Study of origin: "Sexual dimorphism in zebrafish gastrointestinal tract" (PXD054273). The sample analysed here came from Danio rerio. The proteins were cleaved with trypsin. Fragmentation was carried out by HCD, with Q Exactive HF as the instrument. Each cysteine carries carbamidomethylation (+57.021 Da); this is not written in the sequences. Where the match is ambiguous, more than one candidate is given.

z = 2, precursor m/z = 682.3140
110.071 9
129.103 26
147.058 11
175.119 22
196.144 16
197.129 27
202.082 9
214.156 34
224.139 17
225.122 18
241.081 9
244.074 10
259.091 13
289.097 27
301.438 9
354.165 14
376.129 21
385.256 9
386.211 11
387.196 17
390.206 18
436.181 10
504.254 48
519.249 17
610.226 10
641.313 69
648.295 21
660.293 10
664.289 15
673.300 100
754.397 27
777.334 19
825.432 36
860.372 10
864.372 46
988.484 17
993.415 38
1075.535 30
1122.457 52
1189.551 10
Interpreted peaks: 175.119 y1 +R | 504.254 y6 | 641.313 y7 +H | 754.397 y8 +I | 825.432 y9 +A | 1075.535 y11 +SY | 289.097 b2 +(+43.01)-MN | 376.129 b3 +S | 610.226 b5 +YA | 860.372 b7 +IH | 147.058 a1 | 202.082 internal-NS | 436.181 internal-NSYA | 110.071 imm(H)
Putative IDs:
#1 (+43.01)-MNSYAIHGSGAGR (prob. 75%)
#2 another sequence or form (prob. 25%)